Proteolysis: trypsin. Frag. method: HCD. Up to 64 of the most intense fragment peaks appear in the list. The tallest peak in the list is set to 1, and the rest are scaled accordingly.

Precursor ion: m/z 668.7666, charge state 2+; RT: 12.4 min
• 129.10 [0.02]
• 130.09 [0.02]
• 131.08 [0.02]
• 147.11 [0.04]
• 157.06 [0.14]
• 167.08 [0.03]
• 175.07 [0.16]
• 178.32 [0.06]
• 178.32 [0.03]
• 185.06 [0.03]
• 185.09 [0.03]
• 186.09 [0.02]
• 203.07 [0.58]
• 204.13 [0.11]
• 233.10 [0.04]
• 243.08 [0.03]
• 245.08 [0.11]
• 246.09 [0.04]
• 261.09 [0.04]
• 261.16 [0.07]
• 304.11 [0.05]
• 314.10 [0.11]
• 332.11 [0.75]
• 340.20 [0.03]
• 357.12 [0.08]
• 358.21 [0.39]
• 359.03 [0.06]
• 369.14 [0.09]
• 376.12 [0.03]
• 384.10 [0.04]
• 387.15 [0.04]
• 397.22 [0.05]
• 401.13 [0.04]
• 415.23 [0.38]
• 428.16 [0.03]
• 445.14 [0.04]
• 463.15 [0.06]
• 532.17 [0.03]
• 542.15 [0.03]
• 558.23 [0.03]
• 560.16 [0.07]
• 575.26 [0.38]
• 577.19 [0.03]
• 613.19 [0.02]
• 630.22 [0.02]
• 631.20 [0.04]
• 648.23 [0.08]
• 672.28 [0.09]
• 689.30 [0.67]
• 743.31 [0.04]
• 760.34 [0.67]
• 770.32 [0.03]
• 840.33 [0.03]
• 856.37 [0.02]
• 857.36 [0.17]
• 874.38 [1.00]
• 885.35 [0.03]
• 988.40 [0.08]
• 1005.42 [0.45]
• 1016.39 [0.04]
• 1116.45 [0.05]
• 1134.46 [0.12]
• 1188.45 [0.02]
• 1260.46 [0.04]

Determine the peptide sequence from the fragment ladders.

Neutral precursor mass: 1335.519 Da, from m/z 668.7666 at charge 2+.

y ladder as read from the C-terminus, with water plus a proton (19.018) as the base:
y1 147.11: +128.09 = K
y2 204.13: +57.02 = G
y3 261.16: +57.03 = G
y4 358.21: +97.05 = P
y5 415.23: +57.02 = G
y6 575.26: +160.03 = C(+57.02)
y7 689.30: +114.04 = N
y8 760.34: +71.04 = A
y9 874.38: +114.04 = N
y10 1005.42: +131.04 = M
y11 1134.46: +129.04 = E
From: last y ion; to: whole peptide (MH+); difference: 202.07 = a gap that may be A + M, or D + S (this step gives no order)

b ladder, starting at 1.007 for a proton, read from the N-terminus:
b2 203.07: +202.06 = a gap that may be A + M, or D + S (this step gives no order)
b3 332.11: +129.04 = E
b4 463.15: +131.04 = M
b5 577.19: +114.04 = N
b6 648.23: +71.04 = A

Sequence with mass gaps: <gap 202.06>EMNANC[Carbamidomethyl]GPGGK.

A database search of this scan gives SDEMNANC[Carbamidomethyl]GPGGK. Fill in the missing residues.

202.06: SD, 202.059 by calculation
Calculated mass 1335.518 Da; observed 1335.519 Da.

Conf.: 0.99
Ion assignments: 147.11 -> y1; 204.13 -> y2; 261.16 -> y3; 358.21 -> y4; 415.23 -> y5; 575.26 -> y6; 689.30 -> y7; 760.34 -> y8; 874.38 -> y9; 1005.42 -> y10; 1134.46 -> y11; 203.07 -> b2; 332.11 -> b3; 463.15 -> b4; 577.19 -> b5; 648.23 -> b6; 129.10 -> y1-18; 130.09 -> y1-17; 340.20 -> y4-18; 558.23 -> y6-17; 672.28 -> y7-17; 743.31 -> y8-17; 857.36 -> y9-17; 988.40 -> y10-17; 1116.45 -> y11-18; 185.06 -> b2-18; 314.10 -> b3-18; 445.14 -> b4-18; 560.16 -> b5-17; 630.22 -> b6-18; 631.20 -> b6-17; 175.07 -> a2; 304.11 -> a3; 186.09 -> int NA; 233.10 -> int EM-28; 243.08 -> int EM-18; 245.08 -> int DE; 246.09 -> int MN; 261.09 -> int EM; 376.12 -> int DEM